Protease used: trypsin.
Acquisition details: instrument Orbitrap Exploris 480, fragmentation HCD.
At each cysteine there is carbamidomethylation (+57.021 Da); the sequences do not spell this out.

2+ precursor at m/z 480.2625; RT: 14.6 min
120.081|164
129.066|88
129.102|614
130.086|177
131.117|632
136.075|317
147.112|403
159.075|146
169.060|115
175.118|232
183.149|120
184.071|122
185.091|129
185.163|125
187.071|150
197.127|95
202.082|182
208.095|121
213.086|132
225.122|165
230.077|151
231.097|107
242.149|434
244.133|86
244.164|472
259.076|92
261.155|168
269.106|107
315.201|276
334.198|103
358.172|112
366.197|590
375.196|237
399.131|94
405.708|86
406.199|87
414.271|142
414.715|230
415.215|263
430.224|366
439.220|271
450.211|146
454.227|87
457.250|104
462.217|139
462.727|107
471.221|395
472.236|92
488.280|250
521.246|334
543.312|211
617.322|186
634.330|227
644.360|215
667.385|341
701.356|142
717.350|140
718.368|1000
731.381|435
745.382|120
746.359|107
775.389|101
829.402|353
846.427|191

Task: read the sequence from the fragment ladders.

The neutral mass of the precursor (m/z 480.2625, 2+) is 958.510 Da.

The y ions, taken from the C-terminus, build up from water plus a proton (19.018):
y1 147.112: +128.094 = K
y2 261.155: +114.043 = N
y3 375.196: +114.041 = N
y4 488.280: +113.084 = L/I
y5 617.322: +129.042 = E
y6 718.368: +101.046 = T
y7 846.427: +128.059 = Q
Whole peptide (MH+) minus the last y ion: 113.09 = L/I

b ions read from the N-terminal end; the starting point is a proton (1.007):
b2 242.149: +241.142 = a gap that could be L/I + Q
b4 472.236: +230.087 = a gap that could be E + T

The peptide assignment is LQTELNNK, for which the calculated mass is 958.508 Da. The ladders do not distinguish L from I.

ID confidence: confident, 99%
Peak identities: y1 at 147.112; y2 at 261.155; y3 at 375.196; y4 at 488.280; y5 at 617.322; y6 at 718.368; y7 at 846.427; b2 at 242.149; b4 at 472.236; y1-H2O at 129.102; y1-NH3 at 130.086; y3-NH3 at 358.172; y7-NH3 at 829.402; y7-H2O++ at 414.715; b2-NH3 at 225.122; b4-H2O at 454.227; a3 at 315.201